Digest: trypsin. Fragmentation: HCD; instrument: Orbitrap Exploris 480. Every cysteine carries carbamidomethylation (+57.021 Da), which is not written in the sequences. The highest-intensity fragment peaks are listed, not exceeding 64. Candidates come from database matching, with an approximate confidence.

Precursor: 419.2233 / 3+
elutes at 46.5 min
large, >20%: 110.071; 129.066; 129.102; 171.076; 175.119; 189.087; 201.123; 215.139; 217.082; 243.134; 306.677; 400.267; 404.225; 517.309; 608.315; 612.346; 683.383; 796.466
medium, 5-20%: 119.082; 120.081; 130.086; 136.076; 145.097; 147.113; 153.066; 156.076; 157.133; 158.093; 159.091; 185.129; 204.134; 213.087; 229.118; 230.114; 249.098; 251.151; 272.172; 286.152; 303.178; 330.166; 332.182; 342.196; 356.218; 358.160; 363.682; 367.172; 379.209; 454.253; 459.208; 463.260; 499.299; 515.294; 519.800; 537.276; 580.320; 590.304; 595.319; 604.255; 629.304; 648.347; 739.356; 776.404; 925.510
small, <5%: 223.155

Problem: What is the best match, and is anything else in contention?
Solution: TQHLGAMLTQR (almost certain)

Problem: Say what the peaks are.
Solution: 175.119 y1 | 303.178 y2 | 404.225 y3 | 517.309 y4 | 648.347 y5 | 776.404 y7 | 230.114 b2 | 367.172 b3 | 537.276 b5 | 608.315 b6 | 739.356 b7 | 158.093 y1-NH3 | 286.152 y2-NH3 | 499.299 y4-H2O | 213.087 b2-NH3 | 590.304 b6-H2O | 580.320 a6 | 379.209 int(QHL) | 110.071 imm H